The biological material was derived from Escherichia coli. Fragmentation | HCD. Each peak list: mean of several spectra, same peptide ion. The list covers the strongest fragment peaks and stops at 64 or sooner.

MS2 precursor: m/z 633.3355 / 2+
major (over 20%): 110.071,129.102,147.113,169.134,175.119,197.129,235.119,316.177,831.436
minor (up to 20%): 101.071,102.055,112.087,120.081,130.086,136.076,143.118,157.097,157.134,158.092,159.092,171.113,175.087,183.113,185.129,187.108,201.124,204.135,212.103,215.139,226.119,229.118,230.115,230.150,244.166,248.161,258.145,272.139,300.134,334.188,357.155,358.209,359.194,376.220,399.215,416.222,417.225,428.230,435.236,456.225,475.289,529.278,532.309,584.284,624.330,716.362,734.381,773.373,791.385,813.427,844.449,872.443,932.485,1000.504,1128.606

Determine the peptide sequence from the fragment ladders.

The precursor, m/z 633.3355 with charge state 2+, has neutral mass 1264.656 Da.

y series, reading in from the C-terminus, initial value water plus a proton (19.018):
y1 147.113: +128.095 = K
y2 248.161: +101.048 = T
y3 376.220: +128.059 = Q
y4 475.289: +99.069 = V
y? 831.436: +356.147 = an unresolved gap
y? 932.485: +101.049 = T
y? 1128.606: +196.121 = possibly P + V (order not shown)
From the last y ion up to MH+: 137.06 = H

b series, read from the N-terminus, starting from a proton (1.007):
b2 235.119: +234.112 = possibly A + Y, or F + S, or H + P (order not shown)
b3 334.188: +99.069 = V
b4 435.236: +101.048 = T
b? 791.385: +356.149 = an unresolved gap

Between the cleavages of b 235.119 and y 1128.606, by the precursor mass: 97.05 = P

So far the sequence reads HPVT[gap 356.149]VQTK, with masses in place of the unread parts.

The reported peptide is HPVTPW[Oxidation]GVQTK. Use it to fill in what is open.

- PW[Oxidation]G: calculated 356.148, observed 356.149
Calculated mass 1264.656 Da; observed 1264.656 Da.

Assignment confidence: 0.98
Annotated peaks:
ion	m/z
Imm-Q	101.071
Imm-H	110.071
y1-H2O	129.102
y1-NH3	130.086
y1	147.113
int GV	157.097
Imm-W	159.092
int PV-CO	169.134
int VT-H2O	183.113
int PV	197.129
int VT	201.124
int QT-H2O	212.103
int QT	230.115
y2-H2O	230.150
b2	235.119
y2	248.161
y5-NH3++	258.145
int PW[Oxidation]-CO	272.139
int PW[Oxidation]	300.134
b3-H2O	316.177
b3	334.188
int PW[Oxidation]G	357.155
y3-H2O	358.209
y3-NH3	359.194
y3	376.220
y7++	416.222
b4-H2O	417.225
b4	435.236
int PW[Oxidation]GV	456.225
y4	475.289
int PW[Oxidation]GVQ	584.284
precursor-H2O++	624.330
b7-H2O	773.373
b7	791.385
y7-H2O	813.427
y7	831.436
b8-H2O	872.443
y8	932.485
b9-H2O	1000.504
y10	1128.606